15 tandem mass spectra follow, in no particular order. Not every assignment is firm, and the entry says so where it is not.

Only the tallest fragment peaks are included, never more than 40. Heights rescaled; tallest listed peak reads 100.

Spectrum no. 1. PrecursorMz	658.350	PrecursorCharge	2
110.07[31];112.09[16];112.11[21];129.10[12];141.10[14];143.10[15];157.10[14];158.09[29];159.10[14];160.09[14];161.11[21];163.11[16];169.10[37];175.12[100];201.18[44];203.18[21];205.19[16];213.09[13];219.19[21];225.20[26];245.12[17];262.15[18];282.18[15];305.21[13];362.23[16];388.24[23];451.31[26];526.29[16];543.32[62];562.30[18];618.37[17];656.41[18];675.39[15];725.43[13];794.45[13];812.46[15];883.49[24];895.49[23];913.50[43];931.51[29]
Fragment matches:
| m/z | ion |
|---|---|
| 112.09 | R-NH3 immonium |
| 158.09 | y1-NH3 |
| 175.12 | y1 |
| 245.12 | y2-NH3 |
| 262.15 | y2 |
| 282.18 | int. LPA |
| 526.29 | y5-NH3 |
| 543.32 | y5 |
| 562.30 | b3-H3PO4 |
| 656.41 | y6 |
| 675.39 | b4-H3PO4 |
| 725.43 | y7-H3PO4 |
| 812.46 | y8-H3PO4 |
Peptide: (itraq8)-TSS(ph)LPAISR 75% or (itraq8)-TS(ph)SLPAISR 10%
Localization is not certain.
Observed mass: 1314.685 Da

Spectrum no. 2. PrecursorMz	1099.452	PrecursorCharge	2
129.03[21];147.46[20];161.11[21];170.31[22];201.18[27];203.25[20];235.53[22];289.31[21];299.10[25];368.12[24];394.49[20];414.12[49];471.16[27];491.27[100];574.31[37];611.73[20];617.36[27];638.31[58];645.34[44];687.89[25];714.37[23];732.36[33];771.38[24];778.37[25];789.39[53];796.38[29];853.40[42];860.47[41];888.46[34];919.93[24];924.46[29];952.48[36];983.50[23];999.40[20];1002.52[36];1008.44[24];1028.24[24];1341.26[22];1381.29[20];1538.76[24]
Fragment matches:
| m/z | ion |
|---|---|
| 491.27 | b2 |
| 574.31 | b3-CH4SO |
| 638.31 | b3 |
| 645.34 | b4-CH4SO |
| 778.37 | b5-H2O |
| 796.38 | b5 |
| 853.40 | b6 |
| 952.48 | b7 |
| 1002.52 | b9-CH4SO |
Peptide: (itraq8)-GEM(ox)ASGVGGM(ox)GDS(ph)GDGLGDI 70%
Observed mass: 2196.889 Da

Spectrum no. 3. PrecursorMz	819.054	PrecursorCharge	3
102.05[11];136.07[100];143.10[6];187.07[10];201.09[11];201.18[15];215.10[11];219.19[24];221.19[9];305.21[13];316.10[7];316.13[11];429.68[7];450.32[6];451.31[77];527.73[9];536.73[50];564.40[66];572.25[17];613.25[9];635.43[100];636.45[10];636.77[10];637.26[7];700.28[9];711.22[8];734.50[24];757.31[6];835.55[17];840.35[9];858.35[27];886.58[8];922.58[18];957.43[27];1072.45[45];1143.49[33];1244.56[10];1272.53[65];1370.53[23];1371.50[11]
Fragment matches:
| m/z | ion |
|---|---|
| 102.05 | E immonium |
| 136.07 | Y immonium |
| 187.07 | int. DA |
| 201.09 | int. AE |
| 305.21 | tag ion |
| 429.68 | b8-H3PO4^2+ |
| 451.31 | y1 |
| 536.73 | b10-H3PO4^2+ |
| 564.40 | y2 |
| 572.25 | b11-H3PO4^2+ |
| 613.25 | b5-H3PO4 |
| 635.43 | y3 |
| 636.77 | b12-H3PO4^2+ |
| 700.28 | b6-H3PO4 |
| 734.50 | y4 |
| 757.31 | b7-H3PO4 |
| 835.55 | y5 |
| 858.35 | b8-H3PO4 |
| 922.58 | y6 |
| 1072.45 | b10-H3PO4 |
| 1143.49 | b11-H3PO4 |
| 1272.53 | b12-H3PO4 |
Peptide: (ac)-S(ph)DRETSGTVDAEYSTVALK(itraq8) 85% or (ac)-SDRETS(ph)GTVDAEYSTVALK(itraq8) 10%
Localization is not certain.
Observed mass: 2454.140 Da

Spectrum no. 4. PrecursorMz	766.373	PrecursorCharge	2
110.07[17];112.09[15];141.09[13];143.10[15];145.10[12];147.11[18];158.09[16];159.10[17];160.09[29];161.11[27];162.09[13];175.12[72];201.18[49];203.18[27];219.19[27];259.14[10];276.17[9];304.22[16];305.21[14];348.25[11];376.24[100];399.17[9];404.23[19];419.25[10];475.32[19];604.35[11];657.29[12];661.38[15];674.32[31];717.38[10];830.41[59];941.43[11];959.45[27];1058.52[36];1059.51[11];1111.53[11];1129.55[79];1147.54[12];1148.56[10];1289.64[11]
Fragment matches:
| m/z | ion |
|---|---|
| 112.09 | R-NH3 immonium |
| 158.09 | y1-NH3 |
| 175.12 | y1 |
| 259.14 | y2-NH3 |
| 276.17 | y2 |
| 305.21 | tag ion |
| 348.25 | a1 |
| 376.24 | b1 |
| 404.23 | y4 |
| 475.32 | b2 |
| 604.35 | b3 |
| 661.38 | b4 |
| 674.32 | y8-H3PO4 |
| 717.38 | precursor-H3PO4^2+ |
| 830.41 | y10-H3PO4 |
| 959.45 | y11-H3PO4 |
| 1058.52 | y12-H3PO4 |
Peptide: (itraq8)-AVEGVGSGS(ph)GATR 55% or (itraq8)-AVEGVGS(ph)GSGATR 40%
Localization is not certain.
Observed mass: 1530.731 Da

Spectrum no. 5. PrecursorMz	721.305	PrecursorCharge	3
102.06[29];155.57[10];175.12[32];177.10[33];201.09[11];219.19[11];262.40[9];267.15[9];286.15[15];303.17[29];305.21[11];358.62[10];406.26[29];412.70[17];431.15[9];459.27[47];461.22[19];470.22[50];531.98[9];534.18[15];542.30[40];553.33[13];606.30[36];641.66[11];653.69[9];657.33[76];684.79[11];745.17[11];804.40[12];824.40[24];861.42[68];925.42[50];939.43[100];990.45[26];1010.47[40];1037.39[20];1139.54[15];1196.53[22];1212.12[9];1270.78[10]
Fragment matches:
| m/z | ion |
|---|---|
| 102.06 | E immonium |
| 175.12 | y1 |
| 201.09 | int. AE |
| 286.15 | y2-NH3 |
| 303.17 | y2 |
| 406.26 | b1 |
| 459.27 | y4 |
| 542.30 | y5-CH4SO |
| 553.33 | b2 |
| 606.30 | y5 |
| 657.33 | y6-CH4SO |
| 804.40 | y7-CH4SO |
| 824.40 | b5-H3PO4 |
| 861.42 | y8-CH4SO |
| 925.42 | y8 |
| 939.43 | b6-H3PO4 |
| 1010.47 | b7-H3PO4 |
| 1196.53 | b9-H3PO4 |
Peptide: (itraq8)-TFS(ph)SDDAEGFDM(ox)GVQR 55% or (itraq8)-TFSS(ph)DDAEGFDM(ox)GVQR 40%
Localization is not certain.
Observed mass: 2160.893 Da

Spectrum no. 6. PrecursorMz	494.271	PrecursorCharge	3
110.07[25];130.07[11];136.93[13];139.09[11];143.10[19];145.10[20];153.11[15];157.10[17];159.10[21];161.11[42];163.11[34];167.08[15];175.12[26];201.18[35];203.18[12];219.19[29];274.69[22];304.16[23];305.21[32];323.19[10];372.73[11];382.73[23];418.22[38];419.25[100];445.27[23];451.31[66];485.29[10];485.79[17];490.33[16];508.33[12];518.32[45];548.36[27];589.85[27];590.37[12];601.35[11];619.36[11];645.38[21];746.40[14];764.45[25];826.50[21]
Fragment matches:
| m/z | ion |
|---|---|
| 274.69 | y2^2+ |
| 305.21 | tag ion |
| 382.73 | y4-H3PO4^2+ |
| 419.25 | b1 |
| 451.31 | y1 |
| 490.33 | a2 |
| 518.32 | b2 |
| 548.36 | y2 |
| 601.35 | b3-H2O |
| 619.36 | b3 |
| 764.45 | y4-H3PO4 |
Peptide: (itraq8)-NVTFS(ph)PK(itraq8) 65%
Observed mass: 1479.791 Da

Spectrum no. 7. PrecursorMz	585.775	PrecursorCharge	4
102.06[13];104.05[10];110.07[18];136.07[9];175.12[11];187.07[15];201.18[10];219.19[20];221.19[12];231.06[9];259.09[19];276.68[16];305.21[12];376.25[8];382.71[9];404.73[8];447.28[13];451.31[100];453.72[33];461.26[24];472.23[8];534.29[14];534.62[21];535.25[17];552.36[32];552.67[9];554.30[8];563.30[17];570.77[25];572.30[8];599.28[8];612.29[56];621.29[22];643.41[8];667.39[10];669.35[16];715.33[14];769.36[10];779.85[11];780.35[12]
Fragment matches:
| m/z | ion |
|---|---|
| 102.06 | E immonium |
| 104.05 | M immonium |
| 110.07 | H immonium |
| 136.07 | Y immonium |
| 187.07 | int. GE |
| 231.06 | int. DD |
| 276.68 | y2^2+ |
| 305.21 | tag ion |
| 382.71 | y4-H2O^2+ |
| 404.73 | b5-H3PO4^2+ |
| 451.31 | y1 |
| 453.72 | b5^2+ |
| 461.26 | b2-H3PO4 |
| 535.25 | b6^2+ |
| 552.36 | y2 |
| 570.77 | b7^2+ |
| 572.30 | b8-H3PO4^2+ |
| 612.29 | b8-H2O^2+ |
| 621.29 | b8^2+ |
| 667.39 | y3 |
| 715.33 | b10^2+ |
| 769.36 | b4 |
| 779.85 | b11^2+ |
| 780.35 | b11^2+ iso1 |
Peptide: (itraq8)-SS(ph)PIHYATMGEDDTK(itraq8) 75% or (itraq8)-S(ph)SPIHYATMGEDDTK(itraq8) 15%
Localization is not certain.
Observed mass: 2339.071 Da

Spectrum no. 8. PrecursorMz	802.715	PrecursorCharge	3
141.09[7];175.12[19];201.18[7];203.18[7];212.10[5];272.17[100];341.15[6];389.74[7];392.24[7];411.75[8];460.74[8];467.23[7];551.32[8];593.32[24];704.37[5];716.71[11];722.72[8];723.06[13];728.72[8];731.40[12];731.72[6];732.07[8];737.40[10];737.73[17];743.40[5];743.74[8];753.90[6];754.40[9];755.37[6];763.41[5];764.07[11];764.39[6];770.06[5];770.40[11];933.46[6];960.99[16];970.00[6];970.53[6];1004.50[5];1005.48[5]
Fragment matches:
| m/z | ion |
|---|---|
| 175.12 | y1 |
| 212.10 | int. NP |
| 272.17 | y2 |
| 392.24 | b1 |
| 411.75 | y7-H3PO4^2+ |
| 460.74 | y7^2+ |
| 593.32 | b3 |
| 770.06 | precursor-H3PO4^3+ |
| 770.40 | precursor-H3PO4^3+ iso1 |
| 933.46 | b6 |
| 1004.50 | b7 |
Peptide: (itraq8)-SSNPNEATLST(ph)PLRTT(ph)PR 60% or (itraq8)-SSNPNEATLS(ph)TPLRTT(ph)PR 15% or (itraq8)-SSNPNEAT(ph)LSTPLRTT(ph)PR 5% or (itraq8)-SSNPNEATLST(ph)PLRT(ph)TPR 5%
Localization is not certain.
Observed mass: 2405.123 Da

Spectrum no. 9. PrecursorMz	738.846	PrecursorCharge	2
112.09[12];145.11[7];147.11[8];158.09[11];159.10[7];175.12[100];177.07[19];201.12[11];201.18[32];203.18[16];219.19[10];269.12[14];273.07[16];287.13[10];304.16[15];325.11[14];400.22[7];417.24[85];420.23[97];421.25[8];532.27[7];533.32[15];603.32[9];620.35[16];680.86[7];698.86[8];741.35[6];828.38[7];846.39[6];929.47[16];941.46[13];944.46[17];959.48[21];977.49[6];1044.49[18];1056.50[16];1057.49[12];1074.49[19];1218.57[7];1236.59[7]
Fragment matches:
| m/z | ion |
|---|---|
| 112.09 | R-NH3 immonium |
| 158.09 | y1-NH3 |
| 175.12 | y1 |
| 201.12 | int. LS |
| 287.13 | y2-NH3 |
| 304.16 | y2 |
| 400.22 | y3-NH3 |
| 417.24 | y3 |
| 420.23 | b1 |
| 532.27 | y4 |
| 533.32 | b2 |
| 603.32 | y5 |
| 620.35 | b3 |
| 846.39 | y8-H3PO4 |
| 959.48 | y9-H3PO4 |
Peptide: (itraq8)-DLSSS(ph)ADLER 60% or (itraq8)-DLSS(ph)SADLER 35%
Localization is not certain.
Observed mass: 1475.677 Da

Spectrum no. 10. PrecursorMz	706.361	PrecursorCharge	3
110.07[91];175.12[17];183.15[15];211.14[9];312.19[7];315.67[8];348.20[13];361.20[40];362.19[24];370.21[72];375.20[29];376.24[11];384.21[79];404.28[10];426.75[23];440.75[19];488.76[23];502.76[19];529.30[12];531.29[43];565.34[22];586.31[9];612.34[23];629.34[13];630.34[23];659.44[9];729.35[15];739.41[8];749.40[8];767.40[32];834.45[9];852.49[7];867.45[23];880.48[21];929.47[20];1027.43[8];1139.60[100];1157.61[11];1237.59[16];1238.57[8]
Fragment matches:
| m/z | ion |
|---|---|
| 110.07 | H immonium |
| 175.12 | y1 |
| 183.15 | int. IP-CO |
| 211.14 | int. IP |
| 312.19 | int. PLT |
| 315.67 | b3^2+ |
| 375.20 | b4-H2O^2+ |
| 384.21 | b4^2+ |
| 440.75 | b5^2+ |
| 529.30 | b2 |
| 531.29 | y5 |
| 612.34 | b3-H2O |
| 630.34 | b3 |
| 729.35 | y7-H3PO4 |
| 739.41 | a4 |
| 749.40 | b4-H2O |
| 767.40 | b4 |
| 852.49 | a5 |
| 880.48 | b5 |
| 929.47 | y9-H3PO4 |
| 1027.43 | y9 |
| 1139.60 | y11-H3PO4 |
| 1237.59 | y11 |
Peptide: (itraq8)-SHTHIPLTVES(ph)PSATR 98%
Observed mass: 2116.061 Da

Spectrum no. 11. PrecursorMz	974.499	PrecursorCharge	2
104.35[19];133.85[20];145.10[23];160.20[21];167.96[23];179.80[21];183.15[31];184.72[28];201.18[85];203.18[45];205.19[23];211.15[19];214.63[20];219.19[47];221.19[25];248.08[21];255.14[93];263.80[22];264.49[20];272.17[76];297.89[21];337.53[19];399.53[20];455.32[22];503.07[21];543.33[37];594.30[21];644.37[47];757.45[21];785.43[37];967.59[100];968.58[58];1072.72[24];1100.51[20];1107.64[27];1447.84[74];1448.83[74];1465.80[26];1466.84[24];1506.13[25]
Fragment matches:
| m/z | ion |
|---|---|
| 255.14 | y2-NH3 |
| 272.17 | y2 |
| 543.33 | y5 |
| 594.30 | y11-H2O^2+ |
| 644.37 | y6 |
| 757.45 | y7 |
| 967.59 | y9 |
| 1107.64 | y11-H3PO4 |
Peptide: (ac)-S(ph)K(itraq8)TAS(ph)PILTASLPR 60% or (ac)-SK(itraq8)T(ph)AS(ph)PILTASLPR 25%
Localization is not certain.
Observed mass: 1946.983 Da

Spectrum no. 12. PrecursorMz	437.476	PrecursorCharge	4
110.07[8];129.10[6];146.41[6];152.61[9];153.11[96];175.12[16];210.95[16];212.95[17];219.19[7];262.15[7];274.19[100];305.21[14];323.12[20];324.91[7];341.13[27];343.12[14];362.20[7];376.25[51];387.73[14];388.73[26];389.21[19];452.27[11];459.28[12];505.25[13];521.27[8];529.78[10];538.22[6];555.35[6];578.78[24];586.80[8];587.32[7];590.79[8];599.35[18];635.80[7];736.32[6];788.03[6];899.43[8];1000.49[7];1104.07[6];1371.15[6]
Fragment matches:
| m/z | ion |
|---|---|
| 175.12 | y1 |
| 274.19 | y2 |
| 376.25 | b1 |
| 389.21 | y3 |
| 459.28 | b2-H2O |
| 505.25 | y8^2+ |
| 578.78 | y9^2+ |
| 586.80 | y10-H3PO4^2+ |
| 599.35 | y5 |
| 635.80 | y10^2+ |
Peptide: (itraq8)-ATNFSRS(ph)PLDVR 80% or (itraq8)-ATNFS(ph)RSPLDVR 15%
Localization is not certain.
Observed mass: 1745.875 Da

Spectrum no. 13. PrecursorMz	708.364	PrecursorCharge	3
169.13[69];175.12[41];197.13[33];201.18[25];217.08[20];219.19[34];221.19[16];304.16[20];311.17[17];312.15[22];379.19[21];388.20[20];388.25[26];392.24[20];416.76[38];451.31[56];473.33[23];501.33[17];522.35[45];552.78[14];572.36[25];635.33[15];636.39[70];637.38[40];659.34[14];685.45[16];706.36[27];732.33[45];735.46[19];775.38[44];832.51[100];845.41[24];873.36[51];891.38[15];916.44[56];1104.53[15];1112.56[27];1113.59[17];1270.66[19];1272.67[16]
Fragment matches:
| m/z | ion |
|---|---|
| 311.17 | int. PVN |
| 392.24 | b1 |
| 416.76 | y5^2+ |
| 451.31 | y1 |
| 522.35 | y2 |
| 635.33 | b4-H3PO4 |
| 636.39 | y3 |
| 706.36 | b5-H3PO4 |
| 735.46 | y4 |
| 832.51 | y5 |
| 873.36 | b6-H2O |
| 891.38 | b6 |
Peptide: (itraq8)-SSS(ph)SASLDTAPVNAK(itraq8) 40% or (itraq8)-SSSS(ph)ASLDTAPVNAK(itraq8) 30% or (itraq8)-SS(ph)SSASLDTAPVNAK(itraq8) 25%
Localization is not certain.
Observed mass: 2122.070 Da

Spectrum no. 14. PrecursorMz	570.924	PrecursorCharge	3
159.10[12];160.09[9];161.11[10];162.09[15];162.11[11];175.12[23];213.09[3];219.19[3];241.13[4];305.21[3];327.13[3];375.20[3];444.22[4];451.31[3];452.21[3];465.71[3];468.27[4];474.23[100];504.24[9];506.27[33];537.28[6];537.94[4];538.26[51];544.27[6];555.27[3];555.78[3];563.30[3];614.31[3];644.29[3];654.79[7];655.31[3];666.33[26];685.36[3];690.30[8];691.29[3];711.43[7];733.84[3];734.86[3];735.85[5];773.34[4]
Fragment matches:
| m/z | ion |
|---|---|
| 175.12 | y1 |
| 305.21 | tag ion |
| 375.20 | y3 |
| 444.22 | int. DTRA |
| 465.71 | y8-NH3^2+ |
| 474.23 | y8^2+ |
| 504.24 | y4 |
| 538.26 | precursor-H3PO4^3+ |
| 666.33 | b3-H3PO4 |
| 690.30 | y6 |
Peptide: (itraq8)-YT(ph)DTRADEAER 95%
Observed mass: 1709.750 Da

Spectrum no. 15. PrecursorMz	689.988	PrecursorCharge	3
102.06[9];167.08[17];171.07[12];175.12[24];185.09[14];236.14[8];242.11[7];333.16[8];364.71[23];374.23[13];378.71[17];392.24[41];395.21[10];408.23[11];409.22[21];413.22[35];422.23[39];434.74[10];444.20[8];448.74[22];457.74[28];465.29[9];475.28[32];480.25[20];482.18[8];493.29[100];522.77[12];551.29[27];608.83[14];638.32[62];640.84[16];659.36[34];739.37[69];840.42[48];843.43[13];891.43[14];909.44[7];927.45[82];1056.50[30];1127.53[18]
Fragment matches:
| m/z | ion |
|---|---|
| 102.06 | E immonium |
| 167.08 | int. PS-H2O |
| 175.12 | y1 |
| 185.09 | int. PS |
| 392.24 | b1 |
| 409.22 | y3 |
| 465.29 | a2 |
| 475.28 | b2-H2O |
| 480.25 | y4 |
| 493.29 | b2 |
| 551.29 | y5 |
| 638.32 | y6 |
| 659.36 | b4-H3PO4 |
| 739.37 | y7 |
| 840.42 | y8 |
| 909.44 | y9-H2O |
| 927.45 | y9 |
| 1056.50 | y10 |
| 1127.53 | y11 |
Peptide: (itraq8)-STPS(ph)PSAESTTSAASFR 95%
Observed mass: 2066.942 Da

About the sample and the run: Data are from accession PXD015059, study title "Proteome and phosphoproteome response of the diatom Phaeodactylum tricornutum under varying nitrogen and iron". Source organism: Phaeodactylum tricornutum. The diatom Phaeodactylum tricornutum was grown under varying iron levels over a diel cycle, or under short-term nitrogen changes with different nitrogen sources. The proteome and phosphoproteome were profiled with iTRAQ labelling to find phosphorylation changes tied to nutrient status. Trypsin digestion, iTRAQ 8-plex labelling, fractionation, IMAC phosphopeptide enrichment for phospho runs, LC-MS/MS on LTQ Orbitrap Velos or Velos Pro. Digestion: trypsin. The instrument in this experiment was LTQ Orbitrap Velos.